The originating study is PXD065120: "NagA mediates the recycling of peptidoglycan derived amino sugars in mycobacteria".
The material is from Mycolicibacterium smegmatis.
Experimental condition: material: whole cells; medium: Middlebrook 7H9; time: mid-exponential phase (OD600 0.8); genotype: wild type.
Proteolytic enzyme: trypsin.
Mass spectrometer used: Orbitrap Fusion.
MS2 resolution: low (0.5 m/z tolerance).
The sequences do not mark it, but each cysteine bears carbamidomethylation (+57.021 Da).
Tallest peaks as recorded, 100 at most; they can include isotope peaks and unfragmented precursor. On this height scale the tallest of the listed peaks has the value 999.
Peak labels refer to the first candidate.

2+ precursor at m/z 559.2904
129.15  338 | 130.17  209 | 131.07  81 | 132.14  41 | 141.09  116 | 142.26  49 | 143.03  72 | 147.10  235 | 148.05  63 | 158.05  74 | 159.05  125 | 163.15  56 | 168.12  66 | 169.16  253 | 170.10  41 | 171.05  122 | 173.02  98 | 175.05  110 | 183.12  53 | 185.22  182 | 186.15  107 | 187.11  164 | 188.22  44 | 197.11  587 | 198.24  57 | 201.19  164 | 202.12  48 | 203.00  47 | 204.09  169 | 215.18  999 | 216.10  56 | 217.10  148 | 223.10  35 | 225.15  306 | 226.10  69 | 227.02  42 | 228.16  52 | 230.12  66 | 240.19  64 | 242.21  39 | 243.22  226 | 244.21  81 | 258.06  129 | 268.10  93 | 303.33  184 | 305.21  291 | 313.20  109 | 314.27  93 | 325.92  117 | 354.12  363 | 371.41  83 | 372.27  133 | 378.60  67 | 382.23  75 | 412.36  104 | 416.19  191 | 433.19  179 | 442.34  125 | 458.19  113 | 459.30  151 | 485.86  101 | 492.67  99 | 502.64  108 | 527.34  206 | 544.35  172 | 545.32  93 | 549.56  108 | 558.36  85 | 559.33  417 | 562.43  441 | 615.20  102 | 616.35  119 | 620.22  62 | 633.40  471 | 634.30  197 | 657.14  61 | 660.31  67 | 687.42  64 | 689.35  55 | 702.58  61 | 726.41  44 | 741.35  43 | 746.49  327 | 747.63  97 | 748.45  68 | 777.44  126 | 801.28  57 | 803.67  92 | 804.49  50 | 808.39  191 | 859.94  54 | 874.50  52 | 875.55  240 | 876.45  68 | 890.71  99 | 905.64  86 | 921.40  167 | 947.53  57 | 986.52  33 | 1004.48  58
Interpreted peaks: a2 215.18; y6 633.40; y5 562.43; y1-H2O 129.15; y7 746.49; b2-H2O 225.15; y3 305.21; y8 875.55; y1 147.10; b2 243.22; y6 isotope 634.30; y4 433.19; y5-H2O 544.35; y2 204.09; b3 372.27; y6-NH3 616.35; y7 isotope 747.63; y8 isotope 876.45
Likeliest peptide: ELELAEQTGK
Reliability: 0.98
Chemical formula: C47H80N12O19
Explained intensity: 37%
Cleavages seen: 8 of 9
Protein's organism: Mycolicibacterium smegmatis
Neutral mass: 1116.566 Da
Order not fixed by the main ion series: E1-L2